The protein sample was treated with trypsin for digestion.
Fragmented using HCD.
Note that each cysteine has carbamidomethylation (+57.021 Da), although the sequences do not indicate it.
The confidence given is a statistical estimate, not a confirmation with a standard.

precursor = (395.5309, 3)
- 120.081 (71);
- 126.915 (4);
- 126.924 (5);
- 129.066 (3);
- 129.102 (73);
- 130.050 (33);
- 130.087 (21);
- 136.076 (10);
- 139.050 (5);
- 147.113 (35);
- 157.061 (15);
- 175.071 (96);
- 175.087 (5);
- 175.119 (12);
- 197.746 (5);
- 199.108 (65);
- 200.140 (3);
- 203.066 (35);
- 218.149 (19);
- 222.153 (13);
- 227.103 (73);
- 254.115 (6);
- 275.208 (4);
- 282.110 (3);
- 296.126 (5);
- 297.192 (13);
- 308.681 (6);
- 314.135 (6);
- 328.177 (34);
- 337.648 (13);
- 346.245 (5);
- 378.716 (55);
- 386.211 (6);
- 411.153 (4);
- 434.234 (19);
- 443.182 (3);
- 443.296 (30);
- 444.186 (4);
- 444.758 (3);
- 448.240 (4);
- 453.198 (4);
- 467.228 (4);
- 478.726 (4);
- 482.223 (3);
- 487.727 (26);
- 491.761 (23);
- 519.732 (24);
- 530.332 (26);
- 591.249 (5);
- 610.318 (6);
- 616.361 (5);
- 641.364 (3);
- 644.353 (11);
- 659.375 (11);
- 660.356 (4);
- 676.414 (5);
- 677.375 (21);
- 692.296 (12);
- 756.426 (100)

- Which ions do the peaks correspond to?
  m/z 147.113: y_1 +K
m/z 275.208: y_2 +K
m/z 346.245: y_3 +A
m/z 443.296: y_4 +P
m/z 222.153: y_4^2
m/z 530.332: y_5 +S
m/z 659.375: y_6 +E
m/z 756.426: y_7 +P
m/z 378.716: y_7^2
m/z 491.761: y_9^2 +PE
m/z 328.177: y_9^3
m/z 203.066: b_2 +DS
m/z 129.102: y_1-18
m/z 130.087: y_1-17
m/z 641.364: y_6-18
m/z 434.234: y_8-18^2
m/z 282.110: b_3-18
m/z 411.153: b_4-18
m/z 175.071: a_2
m/z 199.108: int(PE-28)
m/z 200.140: int(AK)
m/z 227.103: int(PE)
m/z 296.126: int(SPE-18)
m/z 297.192: int(PAK)
m/z 314.135: int(SPE)
m/z 453.198: int(PEPE)
m/z 482.223: int(PESPA)
m/z 610.318: int(PESPAK)

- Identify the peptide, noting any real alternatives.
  {"DSPEPESPAKK": "99%"}